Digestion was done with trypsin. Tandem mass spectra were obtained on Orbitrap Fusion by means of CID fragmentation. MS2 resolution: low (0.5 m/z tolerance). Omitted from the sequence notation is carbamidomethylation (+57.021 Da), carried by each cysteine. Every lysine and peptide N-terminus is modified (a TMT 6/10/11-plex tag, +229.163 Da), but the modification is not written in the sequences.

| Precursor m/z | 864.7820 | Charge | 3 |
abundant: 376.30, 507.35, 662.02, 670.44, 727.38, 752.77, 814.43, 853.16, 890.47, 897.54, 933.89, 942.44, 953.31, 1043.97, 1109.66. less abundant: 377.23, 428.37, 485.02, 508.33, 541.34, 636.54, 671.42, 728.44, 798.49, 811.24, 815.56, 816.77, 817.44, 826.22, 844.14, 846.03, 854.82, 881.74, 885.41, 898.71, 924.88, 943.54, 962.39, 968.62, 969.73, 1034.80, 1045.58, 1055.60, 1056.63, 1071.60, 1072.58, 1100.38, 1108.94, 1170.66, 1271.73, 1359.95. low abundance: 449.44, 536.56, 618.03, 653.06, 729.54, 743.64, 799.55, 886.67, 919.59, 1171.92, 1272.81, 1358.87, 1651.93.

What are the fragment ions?
  376.30 y1
  507.35 y2
  727.38 y4
  814.43 y5
  885.41 y6
  942.44 y7
  1071.60 y8
  536.56 y8++
  618.03 y9++
  428.37 b2
  541.34 b3
  798.49 b5
  897.54 b6
  449.44 b6++
  968.62 b7
  485.02 b7++
  1055.60 b8
  1170.66 b9
  1271.73 b10
  636.54 b10++
  1358.87 b11
  826.22 b13++
  854.82 b14++
  933.89 b16++
  1043.97 b18++
  1108.94 b19++
  1034.80 b18-H2O++
  670.44 b4 or y3
  962.39 y16++ or b17++
  377.23 y1 iso1
  508.33 y2 iso1
  728.44 y4 iso1
  799.55 b5 iso1
  815.56 y5 iso1
  898.71 b6 iso1
  943.54 y7 iso1
  1056.63 b8 iso1
  1272.81 b10 iso1

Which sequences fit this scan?
VVIEQVASDTSYEGASGYMK
Probability correct: 0.99
Other contenders: none found

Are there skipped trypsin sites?
Zero missed sites.

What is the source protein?
TatD-related DNase (PAPYR_7304, A0ABQ8UGM0), residues 369 to 388.

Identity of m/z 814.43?
m/z 814.43 is assigned as y5, that is, the last 5 residues (SGYMK), charge 1+.